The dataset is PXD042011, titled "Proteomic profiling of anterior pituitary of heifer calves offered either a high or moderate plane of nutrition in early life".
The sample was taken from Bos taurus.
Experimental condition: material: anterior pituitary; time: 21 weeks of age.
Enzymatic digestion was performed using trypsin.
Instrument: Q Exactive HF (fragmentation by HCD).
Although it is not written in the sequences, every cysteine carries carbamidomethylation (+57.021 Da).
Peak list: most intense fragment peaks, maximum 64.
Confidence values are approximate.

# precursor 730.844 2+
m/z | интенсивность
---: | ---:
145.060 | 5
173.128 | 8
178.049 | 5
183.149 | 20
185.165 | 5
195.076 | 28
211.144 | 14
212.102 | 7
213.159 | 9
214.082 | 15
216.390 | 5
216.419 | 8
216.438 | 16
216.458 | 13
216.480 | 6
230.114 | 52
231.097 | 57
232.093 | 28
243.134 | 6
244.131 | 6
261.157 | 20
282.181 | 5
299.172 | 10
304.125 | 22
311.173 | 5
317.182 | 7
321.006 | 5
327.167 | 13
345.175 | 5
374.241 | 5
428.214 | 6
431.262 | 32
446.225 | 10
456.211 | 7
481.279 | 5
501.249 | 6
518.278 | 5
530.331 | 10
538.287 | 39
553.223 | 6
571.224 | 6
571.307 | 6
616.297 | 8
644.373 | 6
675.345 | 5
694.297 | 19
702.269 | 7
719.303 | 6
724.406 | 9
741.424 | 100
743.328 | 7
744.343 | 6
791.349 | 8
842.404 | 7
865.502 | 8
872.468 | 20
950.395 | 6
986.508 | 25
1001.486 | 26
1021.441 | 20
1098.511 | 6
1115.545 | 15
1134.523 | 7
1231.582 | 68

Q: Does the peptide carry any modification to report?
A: None to report.

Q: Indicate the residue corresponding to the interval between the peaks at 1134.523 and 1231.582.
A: The separation is 97.059, consistent with proline (P) at residue mass 97.053.

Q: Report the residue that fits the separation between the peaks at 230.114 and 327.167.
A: The gap comes to 97.053. The residue that fits is proline (P), residue mass 97.053.

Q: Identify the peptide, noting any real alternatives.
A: TQPLACDHPPLPD
Conf.: 99%
Other candidates: n/a

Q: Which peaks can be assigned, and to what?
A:
231.097	y2
538.287	y5
675.345	y6
950.395	y8
1021.441	y9
1134.523	y10
1231.582	y11
616.297	y11 2+
230.114	b2
327.167	b3
212.102	b2-H2O
299.172	a3
282.181	int PLA
694.297	int PLACDH